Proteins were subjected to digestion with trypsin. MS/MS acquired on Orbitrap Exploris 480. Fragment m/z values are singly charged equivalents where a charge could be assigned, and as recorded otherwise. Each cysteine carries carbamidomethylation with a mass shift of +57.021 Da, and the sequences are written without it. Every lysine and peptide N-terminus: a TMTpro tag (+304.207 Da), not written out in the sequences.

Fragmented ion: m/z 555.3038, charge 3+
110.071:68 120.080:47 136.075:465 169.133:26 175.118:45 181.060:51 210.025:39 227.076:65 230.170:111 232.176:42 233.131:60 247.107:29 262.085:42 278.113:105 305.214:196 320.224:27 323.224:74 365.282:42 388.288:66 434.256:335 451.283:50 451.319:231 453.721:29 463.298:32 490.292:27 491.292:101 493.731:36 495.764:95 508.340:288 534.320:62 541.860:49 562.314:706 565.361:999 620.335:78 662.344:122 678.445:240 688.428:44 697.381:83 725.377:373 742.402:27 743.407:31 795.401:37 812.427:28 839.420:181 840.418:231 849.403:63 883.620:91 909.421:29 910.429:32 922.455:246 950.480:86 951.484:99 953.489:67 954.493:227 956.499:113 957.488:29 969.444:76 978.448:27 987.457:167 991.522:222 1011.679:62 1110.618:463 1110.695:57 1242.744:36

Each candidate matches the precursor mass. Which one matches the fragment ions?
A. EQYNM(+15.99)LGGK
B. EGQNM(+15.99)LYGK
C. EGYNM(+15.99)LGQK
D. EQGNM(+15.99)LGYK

EQYNM(+15.99)LGGK, candidate A. Matching b and y ions: 8 for A, 3 for B, 2 for C and 3 for D.

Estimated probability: 99%
Matched peaks:
565.361	y3
562.314	b2
136.075	Y immonium
725.377	b3
434.256	b1
508.340	y2
922.455	b5-CH4SO
678.445	y4
451.319	y1
305.214	tag ion
839.420	b4
278.113	internal YN
697.381	a3
534.320	a2
262.085	internal NM(+15.99)